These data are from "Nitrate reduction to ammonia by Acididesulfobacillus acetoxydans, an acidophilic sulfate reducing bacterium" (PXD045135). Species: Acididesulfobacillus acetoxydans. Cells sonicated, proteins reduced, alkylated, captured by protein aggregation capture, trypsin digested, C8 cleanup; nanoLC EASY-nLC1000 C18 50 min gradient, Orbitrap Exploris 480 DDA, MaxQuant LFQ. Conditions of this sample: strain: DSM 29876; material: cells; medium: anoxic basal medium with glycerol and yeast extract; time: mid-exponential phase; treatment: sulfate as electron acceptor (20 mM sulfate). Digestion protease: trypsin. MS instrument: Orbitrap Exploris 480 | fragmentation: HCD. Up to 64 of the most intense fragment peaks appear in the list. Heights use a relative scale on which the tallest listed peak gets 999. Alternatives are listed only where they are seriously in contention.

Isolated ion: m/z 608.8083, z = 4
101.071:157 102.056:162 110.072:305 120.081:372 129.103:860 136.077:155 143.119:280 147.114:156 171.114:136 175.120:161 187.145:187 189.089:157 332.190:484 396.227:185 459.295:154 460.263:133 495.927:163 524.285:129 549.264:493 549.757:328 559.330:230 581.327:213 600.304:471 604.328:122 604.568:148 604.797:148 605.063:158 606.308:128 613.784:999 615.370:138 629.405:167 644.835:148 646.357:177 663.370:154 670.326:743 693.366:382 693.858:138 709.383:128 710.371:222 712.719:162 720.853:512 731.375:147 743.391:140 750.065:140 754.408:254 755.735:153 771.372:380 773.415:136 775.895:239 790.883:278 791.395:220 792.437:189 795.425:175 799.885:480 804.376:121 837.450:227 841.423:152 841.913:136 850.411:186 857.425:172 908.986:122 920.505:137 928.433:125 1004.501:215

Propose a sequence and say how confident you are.
M[Oxidation]KIAVSSTGTTLESTMDQRFGR
Confidence in the match: 0.99

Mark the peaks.
mz,ion
101.071,Imm-Q
102.056,Imm-E
120.081,Imm-F
175.120,y1+
332.190,y5++
460.263,b4+
549.264,y9++
559.330,b5+
613.784,y10++
646.357,b6+
663.370,y5+
670.326,y11++
720.853,y12++
771.372,y13++
790.883,y14-H2O++
799.885,y14++
850.411,y15++
928.433,y17-H2O++